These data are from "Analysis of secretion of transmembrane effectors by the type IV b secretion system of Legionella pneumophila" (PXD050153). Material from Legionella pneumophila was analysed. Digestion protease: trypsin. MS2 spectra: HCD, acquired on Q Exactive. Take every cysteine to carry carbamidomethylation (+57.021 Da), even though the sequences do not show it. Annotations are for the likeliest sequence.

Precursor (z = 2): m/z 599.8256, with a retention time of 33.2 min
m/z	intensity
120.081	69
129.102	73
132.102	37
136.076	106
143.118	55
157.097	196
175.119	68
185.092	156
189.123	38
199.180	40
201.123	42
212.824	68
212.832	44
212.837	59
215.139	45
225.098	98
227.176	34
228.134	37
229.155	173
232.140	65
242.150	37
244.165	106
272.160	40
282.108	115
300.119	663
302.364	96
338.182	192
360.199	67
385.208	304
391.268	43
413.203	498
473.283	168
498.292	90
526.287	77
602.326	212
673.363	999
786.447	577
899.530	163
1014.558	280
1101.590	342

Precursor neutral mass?
Taking the proton mass 1.00728 off the m/z and then multiplying by 2 gives 1197.637 Da.

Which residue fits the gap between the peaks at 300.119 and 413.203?
A gap of 113.084 fits leucine or isoleucine (L/I), residue mass 113.084.

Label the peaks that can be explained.
y1+ at 175.12, y2+ at 232.14, y3+ at 360.20, y4+ at 473.28, y5+ at 602.33, y6+ at 673.36, y7+ at 786.45, y8+ at 899.53, y9+ at 1014.56, y10+ at 1101.59, b2+ at 185.09, b3+ at 300.12, b4+ at 413.20, b5+ at 526.29, b3-H2O+ at 282.11, a2+ at 157.10, a4+ at 385.21, a5+ at 498.29, internal LI-CO at 199.18, internal LI at 227.18, internal LQ at 242.15

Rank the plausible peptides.
#1 PSDLIAELQGR [99%]

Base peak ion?
m/z 673.363, ion y6+, the last 6 residues (AELQGR), charge 1+.

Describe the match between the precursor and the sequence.
Since the calculated m/z is 599.8250, the error works out to +1.1 ppm.

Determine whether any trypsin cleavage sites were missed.
Missed sites: 0.

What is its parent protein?
ATP-dependent protease ATPase subunit HslU (hslU, Q5ZXU0), residues 313 to 323.